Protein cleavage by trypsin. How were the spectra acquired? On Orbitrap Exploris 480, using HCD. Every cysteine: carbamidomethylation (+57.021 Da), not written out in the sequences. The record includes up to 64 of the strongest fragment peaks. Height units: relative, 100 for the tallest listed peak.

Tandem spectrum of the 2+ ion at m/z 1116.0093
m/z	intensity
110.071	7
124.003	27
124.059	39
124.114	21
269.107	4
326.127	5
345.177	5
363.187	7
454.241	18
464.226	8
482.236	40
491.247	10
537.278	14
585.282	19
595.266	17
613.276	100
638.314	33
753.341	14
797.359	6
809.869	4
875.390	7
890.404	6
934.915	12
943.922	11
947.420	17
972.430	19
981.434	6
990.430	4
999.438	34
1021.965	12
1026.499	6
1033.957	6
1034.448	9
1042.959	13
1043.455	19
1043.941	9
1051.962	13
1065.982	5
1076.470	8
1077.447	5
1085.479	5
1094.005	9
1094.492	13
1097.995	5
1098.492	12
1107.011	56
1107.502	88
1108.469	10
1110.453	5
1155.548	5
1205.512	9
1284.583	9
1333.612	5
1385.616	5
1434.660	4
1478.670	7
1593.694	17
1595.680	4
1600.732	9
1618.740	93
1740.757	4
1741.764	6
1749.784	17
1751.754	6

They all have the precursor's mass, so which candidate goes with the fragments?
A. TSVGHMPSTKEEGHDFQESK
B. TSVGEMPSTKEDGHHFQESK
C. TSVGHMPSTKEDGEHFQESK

Option A, TSVGHMPSTKEEGHDFQESK.

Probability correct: 99%
Fragment assignments: 110.071 H immonium; 269.107 int. HM; 326.127 int. GHM; 345.177 b(4); 363.187 y(3); 454.241 a(5); 464.226 b(5)-H2O; 482.236 b(5); 491.247 y(4); 585.282 a(6); 595.266 b(6)-H2O; 613.276 b(6); 638.314 y(5); 753.341 y(6); 797.359 b(8); 809.869 y(14)(2+); 875.390 y(15)(2+); 890.404 y(7); 934.915 b(17)(2+); 943.922 y(16)(2+); 947.420 y(8); 972.430 y(17)(2+); 990.430 b(18)-H2O(2+); 999.438 b(18)(2+); 1021.965 y(18)(2+); 1026.499 b(10); 1033.957 b(19)-H2O(2+); 1034.448 b(19)-NH3(2+); 1042.959 b(19)(2+); 1043.455 b(19)(2+) isotope; 1076.470 y(9); 1107.011 p-H2O(2+); 1107.502 p-NH3(2+); 1155.548 b(11); 1205.512 y(10); 1284.583 b(12); 1333.612 y(11); 1434.660 y(12); 1478.670 b(14); 1593.694 b(15); 1600.732 y(14)-H2O; 1618.740 y(14); 1740.757 b(16); 1741.764 b(16) isotope; 1749.784 y(15)